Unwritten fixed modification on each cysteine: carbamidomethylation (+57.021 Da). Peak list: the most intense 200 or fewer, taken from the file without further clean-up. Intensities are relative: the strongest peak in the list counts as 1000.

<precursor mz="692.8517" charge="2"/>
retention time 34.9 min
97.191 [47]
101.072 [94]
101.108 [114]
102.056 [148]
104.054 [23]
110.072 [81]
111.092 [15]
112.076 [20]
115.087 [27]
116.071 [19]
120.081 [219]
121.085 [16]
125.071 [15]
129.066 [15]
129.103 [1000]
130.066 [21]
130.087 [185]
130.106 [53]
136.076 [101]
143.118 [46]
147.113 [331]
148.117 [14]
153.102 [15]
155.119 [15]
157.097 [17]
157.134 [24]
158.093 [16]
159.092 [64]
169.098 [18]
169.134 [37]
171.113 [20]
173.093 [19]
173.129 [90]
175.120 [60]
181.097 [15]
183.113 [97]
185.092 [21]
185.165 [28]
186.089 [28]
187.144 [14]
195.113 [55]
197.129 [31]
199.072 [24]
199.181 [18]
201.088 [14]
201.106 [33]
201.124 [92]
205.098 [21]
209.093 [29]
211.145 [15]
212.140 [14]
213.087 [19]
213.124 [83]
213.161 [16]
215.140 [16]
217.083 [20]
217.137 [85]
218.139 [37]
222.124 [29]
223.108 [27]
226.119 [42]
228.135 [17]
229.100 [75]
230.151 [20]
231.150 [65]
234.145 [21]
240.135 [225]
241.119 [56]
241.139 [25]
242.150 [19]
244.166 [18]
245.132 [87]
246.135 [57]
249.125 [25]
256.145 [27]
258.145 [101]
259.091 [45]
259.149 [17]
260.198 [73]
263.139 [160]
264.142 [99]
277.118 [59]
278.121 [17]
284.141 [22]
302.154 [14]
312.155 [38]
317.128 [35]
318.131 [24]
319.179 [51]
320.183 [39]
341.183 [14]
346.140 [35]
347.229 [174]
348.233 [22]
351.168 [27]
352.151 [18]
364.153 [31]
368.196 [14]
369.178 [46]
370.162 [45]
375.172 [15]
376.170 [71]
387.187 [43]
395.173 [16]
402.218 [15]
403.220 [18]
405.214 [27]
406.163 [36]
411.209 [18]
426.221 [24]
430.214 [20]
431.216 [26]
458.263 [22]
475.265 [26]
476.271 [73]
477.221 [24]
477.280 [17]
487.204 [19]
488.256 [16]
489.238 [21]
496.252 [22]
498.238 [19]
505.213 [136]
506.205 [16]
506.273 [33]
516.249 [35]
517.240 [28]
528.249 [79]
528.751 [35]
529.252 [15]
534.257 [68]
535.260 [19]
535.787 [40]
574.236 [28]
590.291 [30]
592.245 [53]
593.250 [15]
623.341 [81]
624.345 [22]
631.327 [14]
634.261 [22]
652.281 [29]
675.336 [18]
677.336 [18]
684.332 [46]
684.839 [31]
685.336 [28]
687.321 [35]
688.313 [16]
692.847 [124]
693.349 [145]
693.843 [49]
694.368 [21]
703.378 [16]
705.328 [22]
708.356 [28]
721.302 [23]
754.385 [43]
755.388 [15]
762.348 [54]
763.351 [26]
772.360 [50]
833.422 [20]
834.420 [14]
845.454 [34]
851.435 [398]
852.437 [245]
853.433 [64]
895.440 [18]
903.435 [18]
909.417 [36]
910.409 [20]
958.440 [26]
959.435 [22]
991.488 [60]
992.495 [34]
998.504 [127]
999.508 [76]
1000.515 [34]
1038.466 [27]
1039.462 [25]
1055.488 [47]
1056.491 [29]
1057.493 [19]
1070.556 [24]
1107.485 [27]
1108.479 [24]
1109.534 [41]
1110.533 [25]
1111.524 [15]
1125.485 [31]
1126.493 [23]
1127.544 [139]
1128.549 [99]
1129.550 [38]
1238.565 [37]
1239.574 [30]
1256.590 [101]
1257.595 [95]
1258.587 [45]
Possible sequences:
1. KEEFPMFESLK (99%)
Mods: none | Theoretical neutral mass: 1383.6744 Da | Backbone bonds with an ion: 10 of 10 | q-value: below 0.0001 | Neutral mass: 1383.689 Da | Order not fixed by the main ion series: none
Ion assignments:
- 147.113: y1 +K
- 260.198: y2 +L
- 347.229: y3 +S
- 476.271: y4 +E
- 623.341: y5 +F
- 754.385: y6 +M
- 851.435: y7 +P
- 426.221: y7++
- 998.504: y8 +F
- 1127.544: y9 +E
- 1256.590: y10 +E
- 258.145: b2 +KE
- 387.187: b3 +E
- 534.257: b4 +F
- 762.348: b6 +PM
- 909.417: b7 +F
- 1038.466: b8 +E
- 1125.485: b9 +S
- 129.103: y1-H2O
- 130.087: y1-NH3
- 458.263: y4-H2O
- 833.422: y7-H2O
- 1109.534: y9-H2O
- 240.135: b2-H2O
- 241.119: b2-NH3
- 369.178: b3-H2O
- 370.162: b3-NH3
- 516.249: b4-H2O
- 1107.485: b9-H2O
- 101.108: a1
- 230.151: a2
- 684.332: precursor-NH3++
- 692.847: precursor++
- 173.129: internal-SL-CO
- 183.113: internal-SL-H2O
- 199.072: internal-ES-H2O
- 201.106: internal-PM-CO
- 201.124: internal-SL
- 217.083: internal-ES
- 229.100: internal-PM
- 249.125: internal-EF-CO
- 259.091: internal-EE
- 277.118: internal-EF
- 346.140: internal-FES-H2O
- 364.153: internal-FES
- 376.170: internal-FPM
- 406.163: internal-EEF
- 505.213: internal-EFPM
- 592.245: internal-PMFES
- 705.328: internal-PMFESL
- 102.056: imm(E)
- 104.054: imm(M)
- 120.081: imm(F)
- 121.085: imm(F) isotope
- 130.106: y1-H2O isotope
- 148.117: y1 isotope
- 241.139: b2-H2O isotope
- 259.149: b2 isotope
- 278.121: internal-EF isotope
- 348.233: y3 isotope
- 535.260: b4 isotope
- 593.250: internal-PMFES isotope
- 624.345: y5 isotope
- 684.839: precursor-NH3++ isotope
- 685.336: precursor-NH3++ 2nd isotope
- 693.349: precursor++ isotope
- 755.388: y6 isotope
- 763.351: b6 isotope
- 834.420: y7-H2O isotope
- 852.437: y7 isotope
- 853.433: y7 2nd isotope
- 999.508: y8 isotope
- 1000.515: y8 2nd isotope
- 1039.462: b8 isotope
- 1108.479: b9-H2O isotope
- 1110.533: y9-H2O isotope
- 1126.493: b9 isotope
- 1128.549: y9 isotope
- 1129.550: y9 2nd isotope
- 1257.595: y10 isotope

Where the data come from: The digestion used trypsin. Acquired on Q Exactive HF.